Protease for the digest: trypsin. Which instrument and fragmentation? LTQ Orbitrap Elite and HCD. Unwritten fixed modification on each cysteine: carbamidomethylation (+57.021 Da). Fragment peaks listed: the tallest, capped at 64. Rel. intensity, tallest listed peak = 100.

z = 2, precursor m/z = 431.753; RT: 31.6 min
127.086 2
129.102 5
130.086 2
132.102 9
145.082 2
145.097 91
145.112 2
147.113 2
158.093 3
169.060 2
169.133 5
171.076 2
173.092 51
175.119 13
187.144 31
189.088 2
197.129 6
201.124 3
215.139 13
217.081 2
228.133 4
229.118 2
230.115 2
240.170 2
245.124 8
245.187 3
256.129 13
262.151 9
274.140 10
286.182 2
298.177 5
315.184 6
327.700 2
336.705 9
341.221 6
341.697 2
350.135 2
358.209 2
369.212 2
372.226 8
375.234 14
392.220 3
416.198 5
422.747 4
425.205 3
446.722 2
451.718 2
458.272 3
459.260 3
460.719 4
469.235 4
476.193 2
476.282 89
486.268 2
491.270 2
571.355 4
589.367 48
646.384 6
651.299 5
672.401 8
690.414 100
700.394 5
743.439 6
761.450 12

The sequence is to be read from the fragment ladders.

Since the precursor at m/z 431.753 has charge 2+, its neutral mass is 861.491 Da.

From a start of water plus a proton (19.018), the y ions read from the C-terminal end:
y1 175.119: +156.101 = R
y2 262.151: +87.032 = S
y3 375.234: +113.083 = L/I
y4 476.282: +101.048 = T
y5 589.367: +113.085 = L/I
y6 690.414: +101.047 = T
y7 761.450: +71.036 = A
Mass difference, last y ion to MH+: 101.05 = T

b series, N-terminal residue first, counted from a proton (1.007):
b2 173.092: +172.085 = tentatively A + T, order unknown
b3 274.140: +101.048 = T

Match = TATLTISR, mass (calc.) = 861.492 Da. These steps cannot tell L from I.

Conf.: confident, 99%
Assigned peaks: {"a2": 145.10, "y1-NH3": 158.09, "b2": 173.09, "y1": 175.12, "int TL-CO": 187.14, "int TL-H2O": 197.13, "int IS": 201.12, "int TL": 215.14, "y2-NH3": 245.12, "b3-H2O": 256.13, "y2": 262.15, "b3": 274.14, "y5-H2O^2": 286.18, "y6-H2O^2": 336.71, "y3-NH3": 358.21, "b4-H2O": 369.21, "y7-H2O^2": 372.23, "y3": 375.23, "prec-H2O^2": 422.75, "y4-H2O": 458.27, "y4-NH3": 459.26, "y4": 476.28, "y5-H2O": 571.36, "y5": 589.37, "y6-H2O": 672.40, "y6": 690.41, "y7-H2O": 743.44, "y7": 761.45}